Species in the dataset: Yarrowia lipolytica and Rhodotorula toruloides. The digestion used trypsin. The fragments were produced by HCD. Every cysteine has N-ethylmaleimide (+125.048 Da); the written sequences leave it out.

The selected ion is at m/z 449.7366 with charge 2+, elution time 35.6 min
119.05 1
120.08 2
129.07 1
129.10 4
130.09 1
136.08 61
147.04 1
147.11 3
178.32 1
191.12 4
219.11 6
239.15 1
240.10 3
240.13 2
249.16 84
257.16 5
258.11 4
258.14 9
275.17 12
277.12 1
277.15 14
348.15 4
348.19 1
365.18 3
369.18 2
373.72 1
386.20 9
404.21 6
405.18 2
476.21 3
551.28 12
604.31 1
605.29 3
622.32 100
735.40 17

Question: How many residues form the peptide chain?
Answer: A total of 7 residues.

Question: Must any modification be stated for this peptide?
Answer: No, nothing to report.

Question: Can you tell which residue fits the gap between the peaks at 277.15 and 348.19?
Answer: Gap: 71.04 | Match: alanine (A) | Residue mass: 71.04

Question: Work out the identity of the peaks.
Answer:
m/z 622.32: y5
m/z 249.16: a2
m/z 136.08: Imm-Y
m/z 735.40: y6
m/z 277.15: b2
m/z 551.28: y4
m/z 275.17: y2
m/z 258.14: y2-NH3
m/z 386.20: y3-H2O
m/z 404.21: y3
m/z 219.11: int(AF)
m/z 257.16: y2-H2O
m/z 191.12: int(AF-CO)
m/z 129.10: y1-H2O
m/z 348.15: int(AFE)
m/z 258.11: int(EQ)
m/z 605.29: y5-NH3
m/z 476.21: int(AFEQ)
m/z 240.10: int(EQ-H2O)
m/z 147.11: y1
m/z 120.08: Imm-F
m/z 405.18: int(FEQ)
m/z 348.19: b3
m/z 604.31: y5-H2O
m/z 277.12: int(FE)
m/z 130.09: y1-NH3

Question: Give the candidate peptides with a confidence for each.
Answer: YIAFEQK
Assignment confidence: 99%

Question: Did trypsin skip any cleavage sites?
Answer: It has none.

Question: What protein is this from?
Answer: Calcium-transporting ATPase (AAT19DRAFT_15156, A0A2T0A6F2, Rhodotorula toruloides), residues 577 to 583 (not unique: other genes encoding it, 3).